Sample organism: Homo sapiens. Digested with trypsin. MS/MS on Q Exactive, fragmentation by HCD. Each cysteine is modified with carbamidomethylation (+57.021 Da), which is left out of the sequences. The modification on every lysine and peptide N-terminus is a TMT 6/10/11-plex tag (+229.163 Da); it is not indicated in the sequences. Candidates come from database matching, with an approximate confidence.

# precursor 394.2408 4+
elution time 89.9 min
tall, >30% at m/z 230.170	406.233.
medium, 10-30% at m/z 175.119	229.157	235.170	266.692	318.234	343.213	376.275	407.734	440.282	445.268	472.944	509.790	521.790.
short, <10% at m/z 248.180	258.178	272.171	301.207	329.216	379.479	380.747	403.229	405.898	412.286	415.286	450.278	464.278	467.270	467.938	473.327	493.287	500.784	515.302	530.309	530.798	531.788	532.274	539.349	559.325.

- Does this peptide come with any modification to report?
  None to report.

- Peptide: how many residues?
  It has 9 residues.

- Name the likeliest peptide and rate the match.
  ARVEELDRK
Est. probability: 99%
Could also be: nothing close

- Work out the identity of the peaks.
  b2++ (229.16), whole tag (230.17), y2-NH3++ (258.18), y2++ (266.69), b1+ (301.21), b4++ (343.21), y1+ (376.28), y4++ (380.75), b5++ (407.73), b2-NH3+ (440.28), y5++ (445.27), b6++ (464.28), y6-H2O++ (500.78), y6++ (509.79), b7++ (521.79), b3-NH3+ (539.35), y7++ (559.33)

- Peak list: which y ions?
  y1, y2, y4, y5, y6 and y7.